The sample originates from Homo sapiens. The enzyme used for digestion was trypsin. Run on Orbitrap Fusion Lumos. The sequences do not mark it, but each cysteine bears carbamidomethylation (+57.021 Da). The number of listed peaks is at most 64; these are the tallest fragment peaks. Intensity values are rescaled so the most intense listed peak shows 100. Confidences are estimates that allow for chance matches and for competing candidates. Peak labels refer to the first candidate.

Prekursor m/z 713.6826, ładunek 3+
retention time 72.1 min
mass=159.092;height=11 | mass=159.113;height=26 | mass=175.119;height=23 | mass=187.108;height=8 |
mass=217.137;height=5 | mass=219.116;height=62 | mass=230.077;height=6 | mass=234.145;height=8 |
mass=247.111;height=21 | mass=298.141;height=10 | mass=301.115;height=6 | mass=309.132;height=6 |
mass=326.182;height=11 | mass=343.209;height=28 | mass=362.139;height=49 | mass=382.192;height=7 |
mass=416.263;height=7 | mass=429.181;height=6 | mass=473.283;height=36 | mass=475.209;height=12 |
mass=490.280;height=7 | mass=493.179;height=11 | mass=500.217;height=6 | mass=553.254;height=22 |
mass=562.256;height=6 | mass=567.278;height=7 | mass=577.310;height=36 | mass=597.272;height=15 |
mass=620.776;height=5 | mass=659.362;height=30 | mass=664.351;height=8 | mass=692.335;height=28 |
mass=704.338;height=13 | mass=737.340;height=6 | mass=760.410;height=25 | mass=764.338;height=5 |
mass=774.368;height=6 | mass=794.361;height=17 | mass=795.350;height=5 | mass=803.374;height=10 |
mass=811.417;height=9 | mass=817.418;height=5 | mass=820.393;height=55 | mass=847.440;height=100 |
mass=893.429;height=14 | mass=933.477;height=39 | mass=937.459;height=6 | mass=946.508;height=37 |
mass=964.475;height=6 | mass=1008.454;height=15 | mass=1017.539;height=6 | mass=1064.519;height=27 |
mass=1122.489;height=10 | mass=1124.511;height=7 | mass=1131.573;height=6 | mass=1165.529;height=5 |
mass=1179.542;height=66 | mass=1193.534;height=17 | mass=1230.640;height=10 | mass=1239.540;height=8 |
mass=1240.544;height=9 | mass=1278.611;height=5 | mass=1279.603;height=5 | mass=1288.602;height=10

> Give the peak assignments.
m/z 175.119: y1
m/z 416.263: y4
m/z 473.283: y5
m/z 659.362: y6
m/z 760.410: y7
m/z 847.440: y8
m/z 946.508: y9
m/z 1017.539: y10
m/z 382.192: b3
m/z 553.254: b5
m/z 737.340: b7
m/z 794.361: b8
m/z 893.429: b9
m/z 1008.454: b10
m/z 1122.489: b11
m/z 1193.534: b12
m/z 597.272: b12(2+)
m/z 217.137: a2
m/z 301.115: internal-DNA
m/z 309.132: internal-HGN
m/z 159.092: imm(W)

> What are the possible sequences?
MIHGNPSGVDNAVSTWGGALR (99%)
Probable co-eluting peptide: M(ox)VDMLQDSFPAR/2 at m/z 713.33, with b2 247.111, y3 343.209, b3 362.139, y4 490.280, b4 493.179, y5 577.310, y6 692.335, y7 820.393, y8 933.477, y9 1064.519, y10 1179.542, y11 1278.611